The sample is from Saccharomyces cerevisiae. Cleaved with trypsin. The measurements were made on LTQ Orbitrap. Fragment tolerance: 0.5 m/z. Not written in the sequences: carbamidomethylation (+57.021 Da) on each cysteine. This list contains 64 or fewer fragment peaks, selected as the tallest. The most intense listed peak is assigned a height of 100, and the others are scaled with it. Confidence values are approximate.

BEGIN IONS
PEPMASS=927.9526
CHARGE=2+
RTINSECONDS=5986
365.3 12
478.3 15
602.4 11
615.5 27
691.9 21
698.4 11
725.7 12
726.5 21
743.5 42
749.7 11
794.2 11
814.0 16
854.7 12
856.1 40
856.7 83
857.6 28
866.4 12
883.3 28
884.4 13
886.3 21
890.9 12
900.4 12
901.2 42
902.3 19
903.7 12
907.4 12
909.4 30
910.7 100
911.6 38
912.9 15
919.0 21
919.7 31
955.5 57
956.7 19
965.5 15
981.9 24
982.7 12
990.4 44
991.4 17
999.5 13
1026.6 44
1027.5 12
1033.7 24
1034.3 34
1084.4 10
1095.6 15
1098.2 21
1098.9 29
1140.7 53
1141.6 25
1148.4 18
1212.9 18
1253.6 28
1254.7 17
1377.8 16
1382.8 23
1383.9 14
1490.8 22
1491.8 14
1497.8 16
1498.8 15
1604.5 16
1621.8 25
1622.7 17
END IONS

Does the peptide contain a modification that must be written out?
None to report.

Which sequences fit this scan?
NNEDELNAVIQHLMSK (99%)

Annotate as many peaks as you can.
365.3 -> y3 | 478.3 -> y4 | 602.4 -> b5 | 615.5 -> y5 | 691.9 -> y12++ | 698.4 -> b6-NH3 | 743.5 -> y6 | 749.7 -> y13++ | 814.0 -> y14++ | 856.7 -> y7 | 857.6 -> y7 13C | 900.4 -> b8 | 919.0 -> p-H2O++ | 955.5 -> y8 | 956.7 -> y8 13C | 999.5 -> b9 | 1026.6 -> y9 | 1027.5 -> y9 13C | 1095.6 -> b10-NH3 | 1140.7 -> y10 | 1141.6 -> y10 13C | 1253.6 -> y11 | 1254.7 -> y11 13C | 1377.8 -> b12 | 1382.8 -> y12 | 1383.9 -> y12 13C | 1490.8 -> b13 | 1491.8 -> b13 13C | 1497.8 -> y13 | 1498.8 -> y13 13C | 1621.8 -> b14 | 1622.7 -> b14 13C

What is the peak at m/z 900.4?
The ion observed at m/z 900.4 is b8. It represents the first 8 residues (NNEDELNA), charge 1+.

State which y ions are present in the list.
y3, y4, y5, y6, y7, y8, y9, y10, y11, y12, y13 and y14.